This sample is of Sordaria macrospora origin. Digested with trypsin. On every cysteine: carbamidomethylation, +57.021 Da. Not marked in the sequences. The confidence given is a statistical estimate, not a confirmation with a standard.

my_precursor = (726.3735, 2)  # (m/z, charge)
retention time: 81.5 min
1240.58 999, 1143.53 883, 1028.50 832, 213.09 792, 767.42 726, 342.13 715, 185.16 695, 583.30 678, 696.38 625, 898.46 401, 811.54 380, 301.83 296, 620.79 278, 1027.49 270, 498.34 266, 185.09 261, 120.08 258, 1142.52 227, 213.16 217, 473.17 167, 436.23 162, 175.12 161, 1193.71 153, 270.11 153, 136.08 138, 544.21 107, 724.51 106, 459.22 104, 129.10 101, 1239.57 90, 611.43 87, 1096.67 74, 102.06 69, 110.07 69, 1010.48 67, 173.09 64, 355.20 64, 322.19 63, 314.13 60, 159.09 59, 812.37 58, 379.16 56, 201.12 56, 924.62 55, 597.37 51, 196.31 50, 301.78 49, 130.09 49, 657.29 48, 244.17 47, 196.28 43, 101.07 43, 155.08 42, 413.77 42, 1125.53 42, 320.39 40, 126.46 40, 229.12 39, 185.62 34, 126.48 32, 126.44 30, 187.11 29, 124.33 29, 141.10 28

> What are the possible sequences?
  LVPDEMALFNFR: 99%

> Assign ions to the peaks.
- y1, 175.12
- y2, 322.19
- y3, 436.23
- y4, 583.30
- y5, 696.38
- y6, 767.42
- y7, 898.46
- y8, 1027.49
- y9, 1142.52
- y10, 1239.57
- b2, 213.16
- y8-17, 1010.48
- a2, 185.16
- internal-PDE, 342.13
- internal-PDEM, 473.17
- internal-PDEMA, 544.21
- internal-PDEMAL, 657.29
- imm(E), 102.06
- imm(F), 120.08

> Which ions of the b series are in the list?
b2.

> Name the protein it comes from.
Class II aldolase/adducin N-terminal domain-containing protein (SMACR_03147, A0A8S8ZY27), residues 283 to 294.

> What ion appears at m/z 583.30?
At m/z 583.30: y4, corresponding to the last 4 residues (FNFR), charge 1+.